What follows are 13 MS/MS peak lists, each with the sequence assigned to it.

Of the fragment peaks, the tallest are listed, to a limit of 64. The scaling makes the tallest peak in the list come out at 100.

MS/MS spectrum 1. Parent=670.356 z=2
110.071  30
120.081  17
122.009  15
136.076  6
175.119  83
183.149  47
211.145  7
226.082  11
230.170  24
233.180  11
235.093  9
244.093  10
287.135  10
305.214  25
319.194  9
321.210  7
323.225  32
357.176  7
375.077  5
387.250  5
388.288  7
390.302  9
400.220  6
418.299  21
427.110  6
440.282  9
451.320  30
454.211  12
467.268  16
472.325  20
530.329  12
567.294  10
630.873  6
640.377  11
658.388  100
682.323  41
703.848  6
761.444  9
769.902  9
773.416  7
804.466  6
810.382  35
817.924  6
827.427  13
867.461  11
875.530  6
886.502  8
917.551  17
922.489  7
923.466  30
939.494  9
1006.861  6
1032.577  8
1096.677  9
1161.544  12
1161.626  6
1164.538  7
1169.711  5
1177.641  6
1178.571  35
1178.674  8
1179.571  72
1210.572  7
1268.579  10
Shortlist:
#1 [+304.2071]-C[+45.9877]LDQLIER, 90%
Protein match: Peptide chain release factor 1, mitochondrial (Mtrf1, Q8K126)
Annotation: 175.119 [y1+], 287.135 [y2-NH3+], 305.214 [whole tag], 357.176 [internal-LDQ], 400.220 [y3-NH3+], 454.211 [b1+], 530.329 [y4+], 567.294 [b2+], 640.377 [y5-H2O+], 658.388 [y5+], 682.323 [b3+], 773.416 [y6+], 810.382 [b4+], 886.502 [y7+], 923.466 [b5+]

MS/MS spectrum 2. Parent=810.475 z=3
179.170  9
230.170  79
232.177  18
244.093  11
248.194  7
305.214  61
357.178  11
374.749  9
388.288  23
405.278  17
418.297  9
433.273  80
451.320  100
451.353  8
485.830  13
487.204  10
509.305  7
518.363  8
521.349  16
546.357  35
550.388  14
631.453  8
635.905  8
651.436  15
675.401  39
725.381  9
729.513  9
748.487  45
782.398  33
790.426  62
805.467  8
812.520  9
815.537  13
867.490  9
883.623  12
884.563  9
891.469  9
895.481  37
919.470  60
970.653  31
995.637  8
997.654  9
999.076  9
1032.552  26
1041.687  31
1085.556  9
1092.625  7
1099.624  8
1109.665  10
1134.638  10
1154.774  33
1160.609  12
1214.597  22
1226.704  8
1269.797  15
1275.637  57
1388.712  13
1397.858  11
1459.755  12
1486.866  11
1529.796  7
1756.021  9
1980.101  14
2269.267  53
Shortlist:
#1 (tmtpro)-QLEDELQDLASK(tmtpro)K(tmtpro), 99%
Matched intensity: 59%
Bonds covered: 12 of 12
Protein match: Serine/threonine-protein kinase MRCK beta (Cdc42bpb, Q7TT50)
Annotation: 244.093 [internal-QD], 305.214 [whole tag], 357.178 [internal-LQD], 405.278 [a1+], 433.273 [b1+], 451.320 [y1+], 485.830 [y3++], 487.204 [internal-LEDE], 518.363 [a2+], 521.349 [y4++], 546.357 [b2+], 675.401 [b3+], 790.426 [b4+], 883.623 [y2+], 891.469 [a5+], 919.470 [b5+], 970.653 [y3+], 999.076 [y12++], 1032.552 [b6+], 1041.687 [y4+], 1154.774 [y5+], 1160.609 [b7+], 1269.797 [y6+], 1275.637 [b8+], 1388.712 [b9+], 1397.858 [y7+], 1459.755 [b10+], 1980.101 [y12-NH3+]

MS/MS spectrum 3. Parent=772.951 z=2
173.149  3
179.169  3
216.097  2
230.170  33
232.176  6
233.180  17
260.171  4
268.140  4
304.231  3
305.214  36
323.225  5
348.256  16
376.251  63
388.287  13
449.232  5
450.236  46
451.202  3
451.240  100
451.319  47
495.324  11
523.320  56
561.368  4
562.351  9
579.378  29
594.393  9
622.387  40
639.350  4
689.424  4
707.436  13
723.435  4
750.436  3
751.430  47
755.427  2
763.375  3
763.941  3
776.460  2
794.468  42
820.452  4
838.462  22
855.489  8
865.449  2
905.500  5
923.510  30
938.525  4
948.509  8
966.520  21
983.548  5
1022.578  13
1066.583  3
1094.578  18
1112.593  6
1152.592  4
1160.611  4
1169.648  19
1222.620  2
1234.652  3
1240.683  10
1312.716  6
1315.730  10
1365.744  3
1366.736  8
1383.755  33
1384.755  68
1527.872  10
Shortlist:
#1 (tmtpro)-AFVESQQK(tmtpro), 99%
Matched intensity: 57%
Bonds covered: 7 of 7
Protein match: Microtubule-actin cross-linking factor 1, isoforms 1/2/3/4 (Macf1, Q9QXZ0)
Annotation: 216.097 [internal-SQ], 305.214 [whole tag], 348.256 [a1+], 376.251 [b1+], 451.319 [y1+], 495.324 [a2+], 523.320 [b2+], 561.368 [y2-H2O+], 562.351 [y2-NH3+], 579.378 [y2+], 594.393 [a3+], 622.387 [b3+], 689.424 [y3-H2O+], 707.436 [y3+], 723.435 [a4+], 751.430 [b4+], 763.941 [p-H2O++], 776.460 [y4-H2O+], 794.468 [y4+], 820.452 [b5-H2O+], 838.462 [b5+], 905.500 [y5-H2O+], 923.510 [y5+], 938.525 [a6+], 948.509 [b6-H2O+], 966.520 [b6+], 1022.578 [y6+], 1066.583 [a7+], 1094.578 [b7+], 1169.648 [y7+]

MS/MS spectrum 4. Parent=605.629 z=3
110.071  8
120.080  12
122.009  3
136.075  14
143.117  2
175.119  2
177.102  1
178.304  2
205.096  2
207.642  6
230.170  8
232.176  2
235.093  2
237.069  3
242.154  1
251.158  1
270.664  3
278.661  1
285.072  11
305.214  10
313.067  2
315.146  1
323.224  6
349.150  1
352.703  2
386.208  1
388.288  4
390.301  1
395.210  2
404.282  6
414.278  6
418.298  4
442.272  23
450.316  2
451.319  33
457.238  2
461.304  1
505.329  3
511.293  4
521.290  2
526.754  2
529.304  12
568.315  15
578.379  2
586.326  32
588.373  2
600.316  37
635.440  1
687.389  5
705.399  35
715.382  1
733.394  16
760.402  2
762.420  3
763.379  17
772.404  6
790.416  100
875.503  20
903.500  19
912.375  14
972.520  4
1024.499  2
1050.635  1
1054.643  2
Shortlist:
#1 [+304.2071]-HSGFGLC[+45.9877]YC[+45.9877]K[+304.2071], 90%
Protein match: Flavin-containing monooxygenase 1 (Fmo1, P50285)
Annotation: 110.071 [imm(H)], 120.080 [imm(F)], 136.075 [imm(Y)], 177.102 [internal-GF-CO], 205.096 [internal-GF], 285.072 [internal-C[+45.9877]Y-CO], 305.214 [whole tag], 313.067 [internal-C[+45.9877]Y], 349.150 [internal-SGFG], 414.278 [a1+], 442.272 [b1+], 451.319 [y1+], 511.293 [b2-H2O+], 526.754 [b7++], 529.304 [b2+], 568.315 [b3-H2O+], 586.326 [b3+], 600.316 [y2+], 705.399 [a4+], 715.382 [b4-H2O+], 733.394 [b4+], 762.420 [a5+], 763.379 [y3+], 772.404 [b5-H2O+], 790.416 [b5+], 875.503 [a6+], 903.500 [b6+], 912.375 [y4+]

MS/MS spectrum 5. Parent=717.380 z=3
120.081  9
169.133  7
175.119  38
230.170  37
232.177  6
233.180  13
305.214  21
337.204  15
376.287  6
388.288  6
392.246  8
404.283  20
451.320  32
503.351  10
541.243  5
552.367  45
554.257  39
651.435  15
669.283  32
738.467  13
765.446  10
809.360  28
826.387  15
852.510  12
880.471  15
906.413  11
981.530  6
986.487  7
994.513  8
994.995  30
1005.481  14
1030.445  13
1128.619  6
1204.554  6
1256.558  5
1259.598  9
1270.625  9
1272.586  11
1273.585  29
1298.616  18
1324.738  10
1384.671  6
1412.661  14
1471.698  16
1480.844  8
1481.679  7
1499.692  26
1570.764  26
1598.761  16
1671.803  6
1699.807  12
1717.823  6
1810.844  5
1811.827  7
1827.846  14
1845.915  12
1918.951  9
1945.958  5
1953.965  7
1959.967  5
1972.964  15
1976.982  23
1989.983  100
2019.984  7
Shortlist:
#1 [+304.2071]-SC[+45.9877]ERPVFENSVTK[+304.2071], 90%
Protein match: Complement factor H-related protein C (Cfhr4, Q0KHD3)
Annotation: 120.081 [imm(F)], 305.214 [whole tag], 392.246 [b1+], 451.320 [y1+], 541.243 [b2+], 552.367 [y2+], 651.435 [y3+], 738.467 [y4+], 809.360 [b4-NH3+], 826.387 [b4+], 852.510 [y5+], 906.413 [b5-NH3+], 1005.481 [b6-NH3+], 1128.619 [y7+], 1270.625 [a8+], 1298.616 [b8+], 1324.738 [y9+], 1384.671 [a9+], 1412.661 [b9+], 1471.698 [a10+], 1480.844 [y10+], 1481.679 [b10-H2O+], 1499.692 [b10+], 1570.764 [a11+], 1598.761 [b11+], 1671.803 [a12+], 1699.807 [b12+]

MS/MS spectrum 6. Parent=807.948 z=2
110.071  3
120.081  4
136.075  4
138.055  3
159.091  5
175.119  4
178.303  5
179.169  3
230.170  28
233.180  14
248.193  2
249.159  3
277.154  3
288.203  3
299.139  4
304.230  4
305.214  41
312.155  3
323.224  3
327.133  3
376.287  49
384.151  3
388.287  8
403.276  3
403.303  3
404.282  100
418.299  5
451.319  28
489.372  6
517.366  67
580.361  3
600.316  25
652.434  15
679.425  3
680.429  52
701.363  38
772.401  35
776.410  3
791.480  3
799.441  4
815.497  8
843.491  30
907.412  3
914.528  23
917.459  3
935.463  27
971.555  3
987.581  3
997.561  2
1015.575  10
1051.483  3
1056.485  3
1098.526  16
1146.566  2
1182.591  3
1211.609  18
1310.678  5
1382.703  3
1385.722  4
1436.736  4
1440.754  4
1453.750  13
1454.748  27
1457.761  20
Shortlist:
#1 [+304.2071]-VLYYATC[+45.9877]K[+304.2071], 90%
Protein match: Laminin subunit beta-3 (Lamb3, Q61087)
Annotation: 136.075 [imm(Y)], 249.159 [internal-LY-CO], 277.154 [internal-LY], 299.139 [internal-YY-CO], 305.214 [whole tag], 327.133 [internal-YY], 376.287 [a1+], 404.282 [b1+], 451.319 [y1+], 489.372 [a2+], 517.366 [b2+], 600.316 [y2+], 652.434 [a3+], 680.429 [b3+], 701.363 [y3+], 772.401 [y4+], 815.497 [a4+], 843.491 [b4+], 914.528 [b5+], 917.459 [y5-H2O+], 935.463 [y5+], 987.581 [a6+], 997.561 [b6-H2O+], 1015.575 [b6+], 1098.526 [y6+], 1146.566 [b7-H2O+], 1211.609 [y7+]

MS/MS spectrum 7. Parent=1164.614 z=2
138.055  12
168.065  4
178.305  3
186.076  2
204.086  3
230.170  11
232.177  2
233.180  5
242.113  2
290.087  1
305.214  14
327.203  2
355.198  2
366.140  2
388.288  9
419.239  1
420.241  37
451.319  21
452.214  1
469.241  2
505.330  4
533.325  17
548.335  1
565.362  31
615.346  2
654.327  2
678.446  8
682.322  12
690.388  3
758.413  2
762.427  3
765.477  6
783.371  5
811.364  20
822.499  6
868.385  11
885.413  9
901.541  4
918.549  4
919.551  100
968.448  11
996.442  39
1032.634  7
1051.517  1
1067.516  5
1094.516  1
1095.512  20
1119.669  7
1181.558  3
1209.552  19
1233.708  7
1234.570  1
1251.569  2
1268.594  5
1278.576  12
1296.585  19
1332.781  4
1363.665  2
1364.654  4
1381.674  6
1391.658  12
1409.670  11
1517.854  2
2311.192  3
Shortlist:
#1 [+304.2071]-DIC[+45.9877]EGQVNSLPGSINK[+304.2071], 90%
Protein match: Complement C3 (C3, P01027)
Annotation: 242.113 [internal-PGS], 305.214 [whole tag], 355.198 [internal-SLPG], 420.241 [b1+], 451.319 [y1+], 469.241 [internal-PGSIN], 505.330 [a2+], 533.325 [b2+], 548.335 [y2-NH3+], 565.362 [y2+], 654.327 [a3+], 678.446 [y3+], 682.322 [b3+], 765.477 [y4+], 783.371 [a4+], 811.364 [b4+], 822.499 [y5+], 868.385 [b5+], 901.541 [y6-H2O+], 919.551 [y6+], 968.448 [a6+], 996.442 [b6+], 1032.634 [y7+], 1067.516 [a7+], 1095.512 [b7+], 1119.669 [y8+], 1181.558 [a8+], 1209.552 [b8+], 1233.708 [y9+], 1268.594 [a9+], 1278.576 [b9-H2O+], 1296.585 [b9+], 1332.781 [y10+], 1381.674 [a10+], 1391.658 [b10-H2O+], 1409.670 [b10+], 1517.854 [y12+]

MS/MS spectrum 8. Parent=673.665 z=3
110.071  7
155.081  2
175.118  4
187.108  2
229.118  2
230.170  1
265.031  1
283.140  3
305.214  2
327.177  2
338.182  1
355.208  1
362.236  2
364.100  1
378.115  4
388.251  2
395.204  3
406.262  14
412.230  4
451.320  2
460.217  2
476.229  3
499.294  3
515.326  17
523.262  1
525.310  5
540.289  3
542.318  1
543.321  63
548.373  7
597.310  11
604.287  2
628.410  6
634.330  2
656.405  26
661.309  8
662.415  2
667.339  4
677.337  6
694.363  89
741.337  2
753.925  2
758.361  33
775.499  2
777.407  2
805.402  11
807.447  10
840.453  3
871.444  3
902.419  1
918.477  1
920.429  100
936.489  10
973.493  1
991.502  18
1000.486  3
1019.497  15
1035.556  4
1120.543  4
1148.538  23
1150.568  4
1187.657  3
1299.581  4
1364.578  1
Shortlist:
#1 [+304.2071]-THLC[+45.9877]DVEIPGQGPM[+15.9949]R, 90%
Protein match: Deaminated glutathione amidase (Nit1, Q8VDK1)
Annotation: 110.071 [imm(H)], 155.081 [internal-PG], 175.118 [y1+], 229.118 [internal-VE], 265.031 [internal-C[+45.9877]D], 283.140 [internal-PGQ], 305.214 [whole tag], 355.208 [y3-CH4SO+], 364.100 [internal-C[+45.9877]DV], 378.115 [internal-LC[+45.9877]D], 406.262 [b1+], 412.230 [y4-CH4SO+], 476.229 [y4+], 515.326 [a2+], 525.310 [b2-H2O+], 540.289 [y5-CH4SO+], 543.321 [b2+], 597.310 [y6-CH4SO+], 604.287 [y5+], 628.410 [a3+], 656.405 [b3+], 661.309 [y6+], 694.363 [y7-CH4SO+], 741.337 [y7-NH3+], 758.361 [y7+], 777.407 [a4+], 805.402 [b4+], 807.447 [y8-CH4SO+], 871.444 [y8+], 902.419 [b5-H2O+], 920.429 [b5+], 936.489 [y9-CH4SO+], 991.502 [a6+], 1000.486 [y9+], 1019.497 [b6+], 1035.556 [y10-CH4SO+], 1120.543 [a7+], 1148.538 [b7+], 1299.581 [y12-CH4SO+]

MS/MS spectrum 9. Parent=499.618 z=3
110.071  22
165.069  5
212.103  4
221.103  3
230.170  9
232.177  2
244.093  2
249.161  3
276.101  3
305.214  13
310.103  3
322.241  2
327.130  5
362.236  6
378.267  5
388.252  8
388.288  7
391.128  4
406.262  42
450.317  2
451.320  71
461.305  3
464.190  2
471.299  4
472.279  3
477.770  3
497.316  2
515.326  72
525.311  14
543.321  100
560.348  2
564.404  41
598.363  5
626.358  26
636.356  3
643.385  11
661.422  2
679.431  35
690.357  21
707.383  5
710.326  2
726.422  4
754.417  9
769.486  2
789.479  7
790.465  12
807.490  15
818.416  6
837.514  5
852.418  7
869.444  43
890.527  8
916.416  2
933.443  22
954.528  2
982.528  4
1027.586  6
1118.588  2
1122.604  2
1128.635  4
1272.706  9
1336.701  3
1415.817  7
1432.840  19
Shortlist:
#1 (tmtpro)-THM(ox)QDLK(tmtpro), 99%
Matched intensity: 79%
Bonds covered: 6 of 6
Annotation: 110.071 [imm(H)], 244.093 [internal-QD], 276.101 [internal-M(ox)Q], 305.214 [whole tag], 378.267 [a1+], 391.128 [internal-M(ox)QD], 406.262 [b1+], 451.320 [y1+], 477.770 [y5++], 515.326 [a2+], 525.311 [b2-H2O+], 543.321 [b2+], 564.404 [y2+], 626.358 [b3-CH4SO+], 661.422 [y3-H2O+], 679.431 [y3+], 690.357 [b3+], 754.417 [b4-CH4SO+], 789.479 [y4-H2O+], 790.465 [y4-NH3+], 807.490 [y4+], 818.416 [b4+], 869.444 [b5-CH4SO+], 890.527 [y5-CH4SO+], 916.416 [b5-NH3+], 933.443 [b5+], 954.528 [y5+], 982.528 [b6-CH4SO+], 1027.586 [y6-CH4SO+]

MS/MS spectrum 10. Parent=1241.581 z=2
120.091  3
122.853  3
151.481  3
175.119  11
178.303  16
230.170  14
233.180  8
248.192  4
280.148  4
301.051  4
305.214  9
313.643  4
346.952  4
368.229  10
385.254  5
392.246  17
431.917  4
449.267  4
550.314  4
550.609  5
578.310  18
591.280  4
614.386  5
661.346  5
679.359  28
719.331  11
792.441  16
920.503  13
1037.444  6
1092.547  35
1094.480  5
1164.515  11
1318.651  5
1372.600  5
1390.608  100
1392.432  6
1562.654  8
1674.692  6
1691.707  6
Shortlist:
#1 [+304.2071]-SGETLQGDPEAGSTEQGC[+45.9877]PLR, 90%
Protein match: ADAMTS-like protein 4 (Adamtsl4, Q80T21)
Annotation: 175.119 [y1+], 305.214 [whole tag], 368.229 [y3-NH3+], 385.254 [y3+], 392.246 [b1+], 449.267 [b2+], 550.314 [a3+], 578.310 [b3+], 661.346 [b4-H2O+], 679.359 [b4+], 719.331 [y6+], 792.441 [b5+], 920.503 [b6+], 1037.444 [y20-NH3++], 1092.547 [b8+], 1164.515 [y11+], 1318.651 [b10+], 1372.600 [y13-H2O+], 1390.608 [y13+], 1562.654 [y15+]

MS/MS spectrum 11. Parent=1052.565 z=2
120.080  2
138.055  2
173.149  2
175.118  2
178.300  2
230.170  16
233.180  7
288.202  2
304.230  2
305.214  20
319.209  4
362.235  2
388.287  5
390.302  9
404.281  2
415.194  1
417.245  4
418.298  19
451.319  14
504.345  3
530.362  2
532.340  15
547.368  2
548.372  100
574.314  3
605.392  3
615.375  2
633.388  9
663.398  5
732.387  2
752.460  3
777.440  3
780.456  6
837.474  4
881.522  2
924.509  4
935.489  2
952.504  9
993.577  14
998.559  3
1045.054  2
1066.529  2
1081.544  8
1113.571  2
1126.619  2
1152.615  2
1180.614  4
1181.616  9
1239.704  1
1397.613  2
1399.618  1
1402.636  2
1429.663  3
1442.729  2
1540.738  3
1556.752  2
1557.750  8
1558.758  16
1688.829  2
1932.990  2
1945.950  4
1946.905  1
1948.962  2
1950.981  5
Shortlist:
#1 (tmtpro)-LNTFGDEVFNDPK(tmtpro), 99%
Matched intensity: 62%
Bonds covered: 12 of 12
Protein match: Laminin subunit gamma-1 (Lamc1, F8VQJ3)
Annotation: 120.080 [imm(F)], 305.214 [whole tag], 390.302 [a1+], 418.298 [b1+], 451.319 [y1+], 504.345 [a2+], 530.362 [y2-H2O+], 532.340 [b2+], 548.372 [y2+], 605.392 [a3+], 615.375 [b3-H2O+], 633.388 [b3+], 663.398 [y3+], 752.460 [a4+], 777.440 [y4+], 780.456 [b4+], 837.474 [b5+], 924.509 [y5+], 952.504 [b6+], 1081.544 [b7+], 1152.615 [y7+], 1180.614 [b8+], 1556.752 [b11+]

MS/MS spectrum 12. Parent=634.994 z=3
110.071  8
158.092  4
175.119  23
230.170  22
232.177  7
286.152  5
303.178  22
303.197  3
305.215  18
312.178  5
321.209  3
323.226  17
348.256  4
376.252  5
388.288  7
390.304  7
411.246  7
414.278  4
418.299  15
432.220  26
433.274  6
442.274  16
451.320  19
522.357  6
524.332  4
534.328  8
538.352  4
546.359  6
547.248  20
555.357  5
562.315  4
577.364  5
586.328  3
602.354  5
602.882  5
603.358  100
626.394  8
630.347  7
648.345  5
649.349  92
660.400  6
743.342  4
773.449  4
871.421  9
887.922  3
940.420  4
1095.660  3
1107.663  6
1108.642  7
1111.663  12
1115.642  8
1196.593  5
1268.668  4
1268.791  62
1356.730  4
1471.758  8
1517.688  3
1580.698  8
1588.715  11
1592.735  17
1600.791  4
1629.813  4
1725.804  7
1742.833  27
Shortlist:
#1 [+304.2071]-LQNC[+45.9877]K[+304.2071]DDEQR, 90%
Protein match: Oxysterol-binding protein-related protein 9 (Osbpl9, A2A8Z1)
Annotation: 158.092 [y1-NH3+], 175.119 [y1+], 286.152 [y2-NH3+], 303.178 [y2+], 305.215 [whole tag], 390.304 [a1+], 418.299 [b1+], 432.220 [y3+], 546.359 [b2+], 547.248 [y4+], 660.400 [b3+], 743.342 [y9++], 1356.730 [b6+], 1471.758 [b7+], 1600.791 [b8+]

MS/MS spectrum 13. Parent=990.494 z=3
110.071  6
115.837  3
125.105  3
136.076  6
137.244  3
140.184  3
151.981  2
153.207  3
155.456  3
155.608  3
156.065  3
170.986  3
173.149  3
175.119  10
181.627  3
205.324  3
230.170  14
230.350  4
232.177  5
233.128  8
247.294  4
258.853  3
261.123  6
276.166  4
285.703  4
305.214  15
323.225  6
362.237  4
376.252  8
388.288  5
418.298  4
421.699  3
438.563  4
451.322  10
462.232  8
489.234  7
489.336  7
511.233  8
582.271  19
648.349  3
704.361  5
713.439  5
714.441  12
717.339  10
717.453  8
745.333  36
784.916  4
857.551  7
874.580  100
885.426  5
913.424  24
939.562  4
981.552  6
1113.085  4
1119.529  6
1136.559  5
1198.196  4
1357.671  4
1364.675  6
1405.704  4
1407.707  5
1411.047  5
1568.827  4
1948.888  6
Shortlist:
#1 [+304.2071]-GC[+45.9877]AYPAPYLDEYGETDPGLK[+304.2071]R, 90%
Protein match: E3 ubiquitin-protein ligase UBR1 (Ubr1, O70481)
Annotation: 136.076 [imm(Y)], 175.119 [y1+], 233.128 [internal-YP-CO], 261.123 [internal-YP], 305.214 [whole tag], 362.237 [b1+], 489.234 [internal-PYLD], 511.233 [b2+], 582.271 [b3+], 717.339 [a4+], 745.333 [b4+], 784.916 [y11++], 857.551 [y5-NH3+], 874.580 [y5+], 885.426 [a6+], 913.424 [b6+], 1113.085 [y17++], 1568.827 [y11+]

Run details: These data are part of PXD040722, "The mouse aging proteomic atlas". The sample under study is from Mus musculus. Protein digestion was performed with trypsin. What were the spectra measured on? Orbitrap Fusion Lumos.